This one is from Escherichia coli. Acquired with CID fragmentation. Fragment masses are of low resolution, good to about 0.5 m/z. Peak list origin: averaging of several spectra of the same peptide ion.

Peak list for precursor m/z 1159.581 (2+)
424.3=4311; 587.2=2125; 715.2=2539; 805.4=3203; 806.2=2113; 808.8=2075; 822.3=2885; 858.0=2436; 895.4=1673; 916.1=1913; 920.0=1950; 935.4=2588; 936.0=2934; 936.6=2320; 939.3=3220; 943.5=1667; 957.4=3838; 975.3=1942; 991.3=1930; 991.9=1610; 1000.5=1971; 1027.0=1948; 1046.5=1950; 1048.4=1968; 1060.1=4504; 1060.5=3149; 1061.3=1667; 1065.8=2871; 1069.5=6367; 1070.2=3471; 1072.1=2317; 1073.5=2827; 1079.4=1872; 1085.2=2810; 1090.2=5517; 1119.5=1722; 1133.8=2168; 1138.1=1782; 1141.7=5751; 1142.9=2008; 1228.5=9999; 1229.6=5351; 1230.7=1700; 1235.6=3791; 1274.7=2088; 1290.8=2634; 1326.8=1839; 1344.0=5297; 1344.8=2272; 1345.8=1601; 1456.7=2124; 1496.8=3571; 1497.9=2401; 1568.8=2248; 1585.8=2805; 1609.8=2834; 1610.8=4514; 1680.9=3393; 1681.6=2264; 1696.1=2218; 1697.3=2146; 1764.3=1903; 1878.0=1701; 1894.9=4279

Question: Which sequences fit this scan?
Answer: FTAEGVQEIDYKDIATLKNY
Estimated confidence: 0.99
Runners-up: none found

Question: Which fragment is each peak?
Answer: 1228.5 y10, 1229.6 y10+i, 1344.0 y11, 424.3 y3, 1894.9 b17, 957.4 b9-H2O, 1235.6 b11-H2O, 1496.8 b13, 1680.9 b15, 805.4 b14²⁺ or y7-NH3, 822.3 y7, 1065.8 y9, 1609.8 b14, 1073.5 b10-NH3, 1585.8 y13, 715.2 b7-H2O, 1497.9 b13+i, 1344.8 y11+i, 1568.8 y13-NH3, 587.2 b6-H2O, 1456.7 y12, 975.3 b9, 1878.0 b17-NH3

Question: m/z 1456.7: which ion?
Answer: Peak at m/z 1456.7, assigned y12: the last 12 residues (IDYKDIATLKNY), charge 1+.

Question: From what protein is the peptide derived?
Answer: Small ribosomal subunit protein bS18 (rpsR, P0A7T7), residues 13 to 32.

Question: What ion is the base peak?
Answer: m/z 1228.5 is identified as y10, representing the last 10 residues (YKDIATLKNY), charge 1+.

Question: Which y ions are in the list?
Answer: y3, y7, y9, y10, y11, y12 and y13.